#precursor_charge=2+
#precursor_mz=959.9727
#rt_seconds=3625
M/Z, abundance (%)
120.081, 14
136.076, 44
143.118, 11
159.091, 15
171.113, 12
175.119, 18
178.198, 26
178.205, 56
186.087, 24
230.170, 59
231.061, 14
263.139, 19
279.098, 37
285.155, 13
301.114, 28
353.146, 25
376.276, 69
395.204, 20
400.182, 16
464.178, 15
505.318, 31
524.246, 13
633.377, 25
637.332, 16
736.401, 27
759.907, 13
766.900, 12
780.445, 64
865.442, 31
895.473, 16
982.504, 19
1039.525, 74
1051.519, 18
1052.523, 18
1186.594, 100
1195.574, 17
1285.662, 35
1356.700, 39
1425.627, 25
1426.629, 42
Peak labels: y1 376.276, y2 505.318, y3 633.377, y4 780.445, y5 895.473, y6 982.504, y7 1039.525, y8 1186.594, y9 1285.662, y10 1356.700, b2 279.098, b4 464.178, int VA-CO 143.118, int VA 171.113, int GQ 186.087, int GQV 285.155, int DGQ 301.114, int DGQV 400.182, immonium F 120.081, immonium Y 136.076, intact tag 230.170
Putative peptide: YDGQVAVFGSDFQEK(tmt) [very high, 99%]
PTMs: a TMT 6/10/11-plex tag on K15 | Matched intensity: 64% | Protein: Ubiquitin-like modifier-activating enzyme 1 (Uba1, Q02053) | Measured neutral mass: 1917.931 Da

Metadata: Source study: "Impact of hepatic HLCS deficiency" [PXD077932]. The sample under study is from Mus musculus. Protease: trypsin. MS/MS on Orbitrap Fusion Lumos, fragmentation by HCD.